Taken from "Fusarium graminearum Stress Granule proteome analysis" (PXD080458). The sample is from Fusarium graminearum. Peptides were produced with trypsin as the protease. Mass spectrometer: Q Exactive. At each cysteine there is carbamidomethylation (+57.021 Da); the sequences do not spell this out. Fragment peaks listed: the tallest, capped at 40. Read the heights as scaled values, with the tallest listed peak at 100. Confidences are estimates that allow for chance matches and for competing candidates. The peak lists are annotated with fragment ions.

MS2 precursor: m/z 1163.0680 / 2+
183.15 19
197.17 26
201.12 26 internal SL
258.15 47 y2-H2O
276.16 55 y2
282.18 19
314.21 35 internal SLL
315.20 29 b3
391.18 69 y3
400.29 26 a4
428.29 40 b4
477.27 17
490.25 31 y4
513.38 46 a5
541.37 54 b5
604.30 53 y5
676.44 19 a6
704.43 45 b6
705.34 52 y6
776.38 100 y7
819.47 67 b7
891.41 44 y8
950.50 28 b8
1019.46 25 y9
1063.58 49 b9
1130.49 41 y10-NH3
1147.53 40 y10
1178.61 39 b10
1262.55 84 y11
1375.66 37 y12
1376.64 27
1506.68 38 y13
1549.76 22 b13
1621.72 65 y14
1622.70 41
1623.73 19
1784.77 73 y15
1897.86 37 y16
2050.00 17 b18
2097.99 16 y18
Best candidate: KVSLLYDMIDQQDATNVDEK 0.99
Modifications: none
Monoisotopic mass: 2324.1206 Da
Intensity explained: 90%
Protein match: Thioredoxin domain-containing protein (FUG_LOCUS343290, A0A4E9EDH4)
Species: Gibberella zeae
Observed mass: 2324.121 Da